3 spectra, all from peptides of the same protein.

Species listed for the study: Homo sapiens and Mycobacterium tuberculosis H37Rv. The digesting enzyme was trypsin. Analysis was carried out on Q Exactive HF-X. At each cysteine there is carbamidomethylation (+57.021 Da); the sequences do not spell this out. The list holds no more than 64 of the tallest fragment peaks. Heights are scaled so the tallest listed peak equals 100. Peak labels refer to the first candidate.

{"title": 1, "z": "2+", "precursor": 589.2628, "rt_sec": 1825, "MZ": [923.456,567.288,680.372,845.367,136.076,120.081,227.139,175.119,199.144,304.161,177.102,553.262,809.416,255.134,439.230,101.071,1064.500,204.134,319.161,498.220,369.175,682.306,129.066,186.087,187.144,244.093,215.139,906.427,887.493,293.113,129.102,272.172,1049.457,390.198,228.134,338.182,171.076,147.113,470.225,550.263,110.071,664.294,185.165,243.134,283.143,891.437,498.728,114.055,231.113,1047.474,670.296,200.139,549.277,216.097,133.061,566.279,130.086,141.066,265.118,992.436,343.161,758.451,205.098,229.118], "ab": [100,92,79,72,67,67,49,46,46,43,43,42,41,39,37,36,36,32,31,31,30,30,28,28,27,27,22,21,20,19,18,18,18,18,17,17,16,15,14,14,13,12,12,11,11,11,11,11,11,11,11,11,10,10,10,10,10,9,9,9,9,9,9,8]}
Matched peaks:
147.113	y1+ +K
204.134	y2+ +G
319.161	y3+ +D
390.198	y4+ +A
553.262	y5+ +Y
682.306	y6+ +E
845.367	y7+ +Y
992.436	y8+ +F
1049.457	y9+ +G
129.066	b2+ +GA
186.087	b3+ +G
129.102	y1-H2O+
130.086	y1-NH3+
664.294	y6-H2O+
101.071	a2+
244.093	int(ADG)
120.081	immonium F
136.076	immonium Y
Peptide matches: {"GAGFYEYADGK": 0.99}

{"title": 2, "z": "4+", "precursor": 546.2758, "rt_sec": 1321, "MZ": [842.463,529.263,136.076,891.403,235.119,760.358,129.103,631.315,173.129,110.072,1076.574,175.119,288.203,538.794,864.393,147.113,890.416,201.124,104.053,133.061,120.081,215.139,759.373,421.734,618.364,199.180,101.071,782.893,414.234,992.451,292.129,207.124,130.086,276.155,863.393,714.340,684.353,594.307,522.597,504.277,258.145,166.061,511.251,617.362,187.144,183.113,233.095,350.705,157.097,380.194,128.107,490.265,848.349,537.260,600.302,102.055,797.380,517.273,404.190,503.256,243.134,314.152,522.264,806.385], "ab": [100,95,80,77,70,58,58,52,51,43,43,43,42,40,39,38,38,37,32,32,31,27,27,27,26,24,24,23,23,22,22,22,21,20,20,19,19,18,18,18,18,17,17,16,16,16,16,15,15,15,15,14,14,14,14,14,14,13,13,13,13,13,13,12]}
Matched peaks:
147.113	y1+ +K
276.155	y2+ +E
842.463	y8+
421.734	y8++
490.265	y9++ +H
1076.574	y10+ +P
538.794	y10++
684.353	y12++ +YQ
414.234	b4+
529.263	b5+ +D
600.302	b6+ +A
714.340	b8+ +GG
129.103	y1-H2O+
130.086	y1-NH3+
258.145	y2-H2O+
594.307	y11-NH3++
782.893	y15-H2O++
511.251	b5-H2O+
797.380	b9-H2O+
101.071	immonium Q
102.055	immonium E
110.072	immonium H
136.076	immonium Y
Peptide matches: {"KGVEDAGGTYQPHPAEAVVEK": 0.99}

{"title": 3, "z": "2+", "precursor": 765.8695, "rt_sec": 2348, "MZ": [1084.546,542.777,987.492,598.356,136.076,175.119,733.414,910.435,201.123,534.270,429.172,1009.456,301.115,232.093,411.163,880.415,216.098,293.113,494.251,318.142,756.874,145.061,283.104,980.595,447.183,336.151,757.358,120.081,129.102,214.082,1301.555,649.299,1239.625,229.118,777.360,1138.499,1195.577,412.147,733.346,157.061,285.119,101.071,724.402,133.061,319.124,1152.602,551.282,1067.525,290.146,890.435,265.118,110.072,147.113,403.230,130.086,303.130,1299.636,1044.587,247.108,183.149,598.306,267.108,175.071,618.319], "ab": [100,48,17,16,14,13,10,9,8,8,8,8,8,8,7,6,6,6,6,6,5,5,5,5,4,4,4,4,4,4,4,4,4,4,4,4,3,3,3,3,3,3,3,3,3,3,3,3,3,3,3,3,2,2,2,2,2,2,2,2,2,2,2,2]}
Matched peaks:
175.119	y1+ +R
290.146	y2+ +D
403.230	y3+ +I
534.270	y4+ +M
649.299	y5+ +D
777.360	y6+ +Q
890.435	y7+ +L
987.492	y8+ +P
494.251	y8++
1084.546	y9+ +P
542.777	y9++
1299.636	y11+ +SQ
145.061	b2+ +SG
232.093	b3+ +S
319.124	b4+ +S
447.183	b5+ +Q
1067.525	y9-NH3+
1195.577	y10-NH3+
214.082	b3-H2O+
301.115	b4-H2O+
429.172	b5-H2O+
757.358	p-NH3++
157.061	int(SS-H2O)
175.071	int(SS)
201.123	int(ID-CO)
216.098	int(SQ)
229.118	int(ID)
285.119	int(SSQ-H2O)
303.130	int(SSQ)
551.282	int(PPLQD)
101.071	immonium Q
Peptide matches: {"SGSSQPPLQDMIDR": 0.90}

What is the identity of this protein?
Probable fatty oxidation protein FadB (fadB, O53872, Mycobacterium tuberculosis).

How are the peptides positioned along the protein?
KGVEDAGGTYQPHPAEAVVEK (569-589), GAGFYEYADGK (601-611), SGSSQPPLQDMIDR (625-638).

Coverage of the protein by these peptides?
covered=46; length=720 residues; coverage=6%